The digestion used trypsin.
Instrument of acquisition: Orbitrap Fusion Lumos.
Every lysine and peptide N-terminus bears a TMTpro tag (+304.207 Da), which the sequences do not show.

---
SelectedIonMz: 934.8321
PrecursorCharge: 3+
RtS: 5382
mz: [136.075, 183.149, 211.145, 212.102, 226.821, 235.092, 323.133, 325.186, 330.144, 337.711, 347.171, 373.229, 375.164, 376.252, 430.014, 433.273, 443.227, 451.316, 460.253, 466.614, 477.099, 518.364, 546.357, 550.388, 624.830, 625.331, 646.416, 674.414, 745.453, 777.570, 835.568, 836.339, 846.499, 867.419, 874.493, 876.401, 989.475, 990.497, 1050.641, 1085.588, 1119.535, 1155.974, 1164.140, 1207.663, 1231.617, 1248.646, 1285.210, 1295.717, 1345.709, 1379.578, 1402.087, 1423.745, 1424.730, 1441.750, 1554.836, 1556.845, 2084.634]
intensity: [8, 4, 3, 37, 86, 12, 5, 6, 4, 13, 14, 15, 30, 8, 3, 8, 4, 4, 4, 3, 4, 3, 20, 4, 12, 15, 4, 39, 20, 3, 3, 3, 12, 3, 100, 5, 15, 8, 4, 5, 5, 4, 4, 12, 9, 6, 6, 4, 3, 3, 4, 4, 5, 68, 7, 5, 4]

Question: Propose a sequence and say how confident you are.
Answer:
#1 AGLQAEPNYLPLLELRDQLESE, 0.99

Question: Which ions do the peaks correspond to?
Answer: imm(Y) 136.075 | internal LP-CO 183.149 | internal LP 211.145 | internal PN 212.102 | y2 235.092 | internal PNY 375.164 | b1 376.252 | b2 433.273 | a3 518.364 | b3 546.357 | a4 646.416 | b4 674.414 | b5 745.453 | a6 846.499 | b6 874.493 | y7 876.401 | y8 989.475 | b8 1085.588 | y10 1231.617 | b9 1248.646 | y12-H2O 1423.745 | y12-NH3 1424.730 | y12 1441.750 | y13 1554.836

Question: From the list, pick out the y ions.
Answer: y2, y7, y8, y10, y12 and y13.